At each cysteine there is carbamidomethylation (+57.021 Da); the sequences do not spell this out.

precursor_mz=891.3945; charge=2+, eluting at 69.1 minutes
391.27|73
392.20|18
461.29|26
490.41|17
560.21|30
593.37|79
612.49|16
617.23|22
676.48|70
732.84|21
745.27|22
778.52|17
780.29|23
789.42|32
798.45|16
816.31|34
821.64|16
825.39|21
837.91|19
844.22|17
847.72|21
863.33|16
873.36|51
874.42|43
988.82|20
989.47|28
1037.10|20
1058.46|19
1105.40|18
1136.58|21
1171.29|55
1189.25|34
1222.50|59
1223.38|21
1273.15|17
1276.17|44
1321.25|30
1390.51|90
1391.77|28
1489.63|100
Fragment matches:
461.29  b3
560.21  b4
593.37  y5
617.23  b5
745.27  b6
989.47  b8
1058.46  b9-H2O
1189.25  b10
1222.50  y11
1223.38  y11 iso1
1321.25  y12
1390.51  b12
1489.63  b13
First choice: (+27.99)-VFWVGQDESLSNVCN
Estimated confidence: 90%
Not ruled out: none found
PTMs: formylation on the N-terminus
Mass error: +1.0 ppm
Share of listed intensity explained: 42%
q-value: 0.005
Measured neutral mass: 1780.774 Da
Order taken from the database: V1-W3, D7-E8, S9-L10, S11-N12, C14-N15

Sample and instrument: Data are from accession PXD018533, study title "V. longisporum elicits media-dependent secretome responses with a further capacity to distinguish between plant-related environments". Source species: Verticillium longisporum. The sample: strain: Vl43; material: culture supernatant (exoproteome); medium: simulated xylem medium; time: 4 days in test medium after 4 days pre-culture. Proteolysis: trypsin. For these measurements the instrument was LTQ Orbitrap Velos and fragmentation was done by CID. Expect fragment mass errors of up to 0.5 m/z.